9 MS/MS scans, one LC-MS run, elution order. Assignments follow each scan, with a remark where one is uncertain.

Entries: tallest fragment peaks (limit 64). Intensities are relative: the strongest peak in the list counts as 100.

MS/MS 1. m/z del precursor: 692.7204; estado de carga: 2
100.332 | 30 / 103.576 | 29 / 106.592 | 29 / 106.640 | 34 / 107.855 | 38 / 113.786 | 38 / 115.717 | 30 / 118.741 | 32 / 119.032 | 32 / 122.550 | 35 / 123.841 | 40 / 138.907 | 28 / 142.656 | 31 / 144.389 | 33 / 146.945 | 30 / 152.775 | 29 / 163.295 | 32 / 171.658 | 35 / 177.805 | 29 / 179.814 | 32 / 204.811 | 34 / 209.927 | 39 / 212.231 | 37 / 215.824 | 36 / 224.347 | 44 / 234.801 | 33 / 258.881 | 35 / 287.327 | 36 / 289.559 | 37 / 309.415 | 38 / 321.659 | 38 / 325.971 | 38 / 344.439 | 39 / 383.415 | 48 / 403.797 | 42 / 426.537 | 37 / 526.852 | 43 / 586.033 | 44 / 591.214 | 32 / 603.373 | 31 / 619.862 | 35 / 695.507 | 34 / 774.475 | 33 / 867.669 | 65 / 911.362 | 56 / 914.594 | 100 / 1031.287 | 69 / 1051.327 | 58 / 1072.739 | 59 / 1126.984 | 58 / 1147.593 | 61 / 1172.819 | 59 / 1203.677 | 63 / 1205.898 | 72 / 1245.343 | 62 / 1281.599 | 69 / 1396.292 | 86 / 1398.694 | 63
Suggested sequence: none found

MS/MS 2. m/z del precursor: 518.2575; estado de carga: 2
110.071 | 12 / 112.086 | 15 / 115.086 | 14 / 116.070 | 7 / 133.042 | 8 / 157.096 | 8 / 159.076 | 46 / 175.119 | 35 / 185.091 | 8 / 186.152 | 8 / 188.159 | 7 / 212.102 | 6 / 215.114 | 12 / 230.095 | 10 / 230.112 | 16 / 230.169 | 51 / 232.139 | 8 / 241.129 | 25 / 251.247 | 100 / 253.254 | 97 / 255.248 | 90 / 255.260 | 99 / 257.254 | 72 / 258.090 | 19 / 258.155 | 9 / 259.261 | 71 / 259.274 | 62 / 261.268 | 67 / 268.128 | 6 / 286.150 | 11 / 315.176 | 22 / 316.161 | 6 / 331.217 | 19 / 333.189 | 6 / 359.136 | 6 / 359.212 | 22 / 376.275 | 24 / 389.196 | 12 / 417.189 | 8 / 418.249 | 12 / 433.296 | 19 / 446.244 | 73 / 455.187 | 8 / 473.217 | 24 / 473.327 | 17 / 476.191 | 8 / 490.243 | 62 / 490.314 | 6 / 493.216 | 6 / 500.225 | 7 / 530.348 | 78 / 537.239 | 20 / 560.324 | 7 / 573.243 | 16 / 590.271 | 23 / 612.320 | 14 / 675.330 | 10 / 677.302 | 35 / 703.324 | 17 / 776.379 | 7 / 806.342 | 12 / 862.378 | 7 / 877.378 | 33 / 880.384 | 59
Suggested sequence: unassigned

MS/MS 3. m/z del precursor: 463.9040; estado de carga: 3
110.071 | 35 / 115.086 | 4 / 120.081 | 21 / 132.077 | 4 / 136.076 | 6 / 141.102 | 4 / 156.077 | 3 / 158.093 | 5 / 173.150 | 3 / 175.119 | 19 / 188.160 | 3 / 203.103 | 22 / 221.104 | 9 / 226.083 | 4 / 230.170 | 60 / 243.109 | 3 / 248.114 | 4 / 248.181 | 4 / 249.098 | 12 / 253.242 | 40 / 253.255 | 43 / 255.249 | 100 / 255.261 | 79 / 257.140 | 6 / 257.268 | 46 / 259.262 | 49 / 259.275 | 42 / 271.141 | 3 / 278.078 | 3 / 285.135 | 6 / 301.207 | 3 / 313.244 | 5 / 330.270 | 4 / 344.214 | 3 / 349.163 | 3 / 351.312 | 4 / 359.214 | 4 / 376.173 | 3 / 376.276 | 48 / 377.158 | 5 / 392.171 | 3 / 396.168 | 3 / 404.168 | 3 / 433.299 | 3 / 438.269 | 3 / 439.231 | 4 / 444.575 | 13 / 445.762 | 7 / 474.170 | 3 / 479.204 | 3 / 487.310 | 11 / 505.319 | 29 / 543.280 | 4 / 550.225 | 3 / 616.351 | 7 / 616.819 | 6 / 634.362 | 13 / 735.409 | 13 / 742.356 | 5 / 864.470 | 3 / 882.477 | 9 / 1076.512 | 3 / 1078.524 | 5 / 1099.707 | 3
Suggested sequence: unknown

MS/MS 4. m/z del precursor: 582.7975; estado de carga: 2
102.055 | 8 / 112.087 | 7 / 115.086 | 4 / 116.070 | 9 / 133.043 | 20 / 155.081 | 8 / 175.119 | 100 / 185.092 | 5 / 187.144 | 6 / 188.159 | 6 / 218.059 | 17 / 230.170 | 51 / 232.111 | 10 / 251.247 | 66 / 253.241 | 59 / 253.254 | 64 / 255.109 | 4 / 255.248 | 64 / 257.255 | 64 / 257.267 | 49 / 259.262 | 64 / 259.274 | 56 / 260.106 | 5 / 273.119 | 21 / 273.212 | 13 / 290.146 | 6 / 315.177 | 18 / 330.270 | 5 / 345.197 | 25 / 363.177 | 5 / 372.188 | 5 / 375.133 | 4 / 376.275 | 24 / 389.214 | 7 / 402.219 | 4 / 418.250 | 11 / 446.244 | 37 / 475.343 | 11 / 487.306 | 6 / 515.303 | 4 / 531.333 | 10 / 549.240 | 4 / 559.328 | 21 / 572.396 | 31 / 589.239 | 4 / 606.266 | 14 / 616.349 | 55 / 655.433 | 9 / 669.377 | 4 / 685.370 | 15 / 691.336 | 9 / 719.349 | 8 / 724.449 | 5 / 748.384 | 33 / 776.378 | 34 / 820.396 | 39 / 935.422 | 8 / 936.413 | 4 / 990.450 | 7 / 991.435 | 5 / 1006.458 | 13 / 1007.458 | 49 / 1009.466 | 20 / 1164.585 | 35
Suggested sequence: [TMT6plex]-DTLGC[Carbamidomethyl]VDR
Confidence: 0.95
Identified fragments:
175.119: y1
290.146: y2
389.214: y3
549.240: y4
606.266: y5
719.349: y6
820.396: y7
345.197: b1
446.244: b2
559.328: b3
616.349: b4
776.378: b5
273.119: y2-NH3
372.188: y3-NH3
589.239: y5-NH3
418.250: a2
531.333: a3
748.384: a5
1164.585: parent
375.133: int C[Carbamidomethyl]VD
112.087: imm(R-NH3)
133.043: imm(C(cam))
230.170: tag ion

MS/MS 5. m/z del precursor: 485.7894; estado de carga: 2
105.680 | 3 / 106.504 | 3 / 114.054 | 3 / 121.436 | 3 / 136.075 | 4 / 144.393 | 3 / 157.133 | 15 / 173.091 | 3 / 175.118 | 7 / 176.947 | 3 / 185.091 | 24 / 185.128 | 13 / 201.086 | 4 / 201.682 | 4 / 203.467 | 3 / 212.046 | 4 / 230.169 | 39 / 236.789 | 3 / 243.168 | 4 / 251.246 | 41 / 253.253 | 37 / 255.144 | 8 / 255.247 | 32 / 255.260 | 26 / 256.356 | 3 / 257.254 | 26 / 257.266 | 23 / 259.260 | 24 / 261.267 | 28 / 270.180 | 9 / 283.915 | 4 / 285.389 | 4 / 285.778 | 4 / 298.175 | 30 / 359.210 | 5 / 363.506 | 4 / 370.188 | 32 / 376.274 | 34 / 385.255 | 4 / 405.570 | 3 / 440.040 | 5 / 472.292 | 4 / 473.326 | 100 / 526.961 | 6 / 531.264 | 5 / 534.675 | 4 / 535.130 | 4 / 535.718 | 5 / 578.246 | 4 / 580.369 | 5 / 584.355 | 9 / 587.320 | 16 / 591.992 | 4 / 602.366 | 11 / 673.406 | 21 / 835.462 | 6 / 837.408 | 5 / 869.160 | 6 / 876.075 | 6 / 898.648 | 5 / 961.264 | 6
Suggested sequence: [Acetyl]-AAIAEPK[TMT6plex]
Confidence: 0.90
Identified fragments:
376.274: y1
473.326: y2
602.366: y3
673.406: y4
114.054: b1
185.091: b2
298.175: b3
584.355: y3-H2O
270.180: a3
230.169: tag ion

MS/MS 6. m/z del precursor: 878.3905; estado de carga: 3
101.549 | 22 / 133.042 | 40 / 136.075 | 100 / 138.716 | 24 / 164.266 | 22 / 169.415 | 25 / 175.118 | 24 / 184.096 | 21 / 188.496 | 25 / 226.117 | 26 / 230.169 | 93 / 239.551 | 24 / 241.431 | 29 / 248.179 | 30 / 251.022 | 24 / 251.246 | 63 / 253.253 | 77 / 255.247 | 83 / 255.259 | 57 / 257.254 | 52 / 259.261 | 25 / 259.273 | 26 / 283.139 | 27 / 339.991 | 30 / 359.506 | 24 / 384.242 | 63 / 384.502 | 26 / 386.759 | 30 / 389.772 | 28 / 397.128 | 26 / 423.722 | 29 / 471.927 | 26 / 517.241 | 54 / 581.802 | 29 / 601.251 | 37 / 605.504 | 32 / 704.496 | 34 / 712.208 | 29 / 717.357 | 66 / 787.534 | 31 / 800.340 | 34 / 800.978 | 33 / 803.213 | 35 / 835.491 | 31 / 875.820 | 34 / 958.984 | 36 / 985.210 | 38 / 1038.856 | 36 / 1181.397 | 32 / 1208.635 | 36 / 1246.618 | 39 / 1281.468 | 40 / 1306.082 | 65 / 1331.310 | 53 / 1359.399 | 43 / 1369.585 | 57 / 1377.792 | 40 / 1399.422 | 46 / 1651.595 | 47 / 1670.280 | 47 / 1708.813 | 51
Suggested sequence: not identified

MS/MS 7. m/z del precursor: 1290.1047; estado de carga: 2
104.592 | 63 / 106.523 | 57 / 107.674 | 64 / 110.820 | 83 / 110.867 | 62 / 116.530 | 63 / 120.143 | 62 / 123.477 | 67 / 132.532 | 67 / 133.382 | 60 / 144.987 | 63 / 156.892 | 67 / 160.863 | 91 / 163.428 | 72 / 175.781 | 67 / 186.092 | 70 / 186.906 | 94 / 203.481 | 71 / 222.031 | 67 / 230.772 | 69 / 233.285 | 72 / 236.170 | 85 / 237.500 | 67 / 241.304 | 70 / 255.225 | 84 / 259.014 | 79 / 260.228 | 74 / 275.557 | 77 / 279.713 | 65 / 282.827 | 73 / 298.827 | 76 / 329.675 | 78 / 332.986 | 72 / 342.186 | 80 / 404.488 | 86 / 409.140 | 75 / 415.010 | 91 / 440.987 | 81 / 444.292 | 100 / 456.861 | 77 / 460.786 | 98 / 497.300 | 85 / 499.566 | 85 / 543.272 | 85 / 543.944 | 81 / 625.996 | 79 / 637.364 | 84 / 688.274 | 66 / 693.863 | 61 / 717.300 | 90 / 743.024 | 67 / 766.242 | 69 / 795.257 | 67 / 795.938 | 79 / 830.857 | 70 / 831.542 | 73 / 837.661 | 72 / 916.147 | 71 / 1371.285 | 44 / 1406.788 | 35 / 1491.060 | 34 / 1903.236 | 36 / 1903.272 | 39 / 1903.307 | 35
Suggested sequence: no confident match

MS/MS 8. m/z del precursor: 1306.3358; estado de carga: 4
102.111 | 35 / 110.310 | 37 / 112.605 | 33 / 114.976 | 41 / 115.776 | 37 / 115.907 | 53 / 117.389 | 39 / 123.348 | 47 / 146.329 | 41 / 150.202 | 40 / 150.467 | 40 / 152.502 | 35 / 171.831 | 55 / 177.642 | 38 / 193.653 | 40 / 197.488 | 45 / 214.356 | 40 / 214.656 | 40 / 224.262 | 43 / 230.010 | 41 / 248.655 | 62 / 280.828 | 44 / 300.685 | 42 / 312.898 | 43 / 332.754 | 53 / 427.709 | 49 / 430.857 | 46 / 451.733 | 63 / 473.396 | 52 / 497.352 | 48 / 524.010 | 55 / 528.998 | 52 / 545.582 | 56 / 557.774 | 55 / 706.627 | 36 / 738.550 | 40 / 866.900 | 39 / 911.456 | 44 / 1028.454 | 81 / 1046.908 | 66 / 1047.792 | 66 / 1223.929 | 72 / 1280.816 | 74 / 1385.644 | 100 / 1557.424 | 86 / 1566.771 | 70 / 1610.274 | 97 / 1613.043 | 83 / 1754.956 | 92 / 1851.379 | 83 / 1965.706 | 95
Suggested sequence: [Acetyl]-MVPWSPSQWK[TMT6plex]GDQELLC[Carbamidomethyl]DSSVC[Carbamidomethyl]K[TMT6plex]TVAADYDTC[Carbamidomethyl]C[Carbamidomethyl]SC[Carbamidomethyl]HSK[TMT6plex]
Confidence: 0.60
Close rivals: something else (0.40)
Identified fragments:
300.685: y3++
1610.274: b23++

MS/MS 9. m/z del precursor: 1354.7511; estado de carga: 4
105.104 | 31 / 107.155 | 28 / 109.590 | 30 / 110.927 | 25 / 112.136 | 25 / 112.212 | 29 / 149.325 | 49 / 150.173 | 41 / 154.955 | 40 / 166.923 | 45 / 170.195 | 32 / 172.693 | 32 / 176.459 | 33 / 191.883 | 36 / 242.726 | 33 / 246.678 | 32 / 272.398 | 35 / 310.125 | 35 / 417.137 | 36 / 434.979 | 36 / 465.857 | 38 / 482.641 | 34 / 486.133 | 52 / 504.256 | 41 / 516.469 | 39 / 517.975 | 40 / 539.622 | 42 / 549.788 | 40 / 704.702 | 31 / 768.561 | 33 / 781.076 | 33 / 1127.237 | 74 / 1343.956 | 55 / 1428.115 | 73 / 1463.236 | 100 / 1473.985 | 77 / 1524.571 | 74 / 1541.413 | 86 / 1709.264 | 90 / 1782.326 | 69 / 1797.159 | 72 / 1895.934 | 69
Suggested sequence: not identified

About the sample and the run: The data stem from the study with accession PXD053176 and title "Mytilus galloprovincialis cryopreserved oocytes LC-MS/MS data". The material is from Mytilus galloprovincialis. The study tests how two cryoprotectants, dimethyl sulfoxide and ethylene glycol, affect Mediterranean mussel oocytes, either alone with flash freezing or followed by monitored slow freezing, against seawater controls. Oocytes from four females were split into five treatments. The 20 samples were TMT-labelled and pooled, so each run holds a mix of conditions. Peptides were produced with trypsin as the protease. Which instrument? LTQ Orbitrap Elite.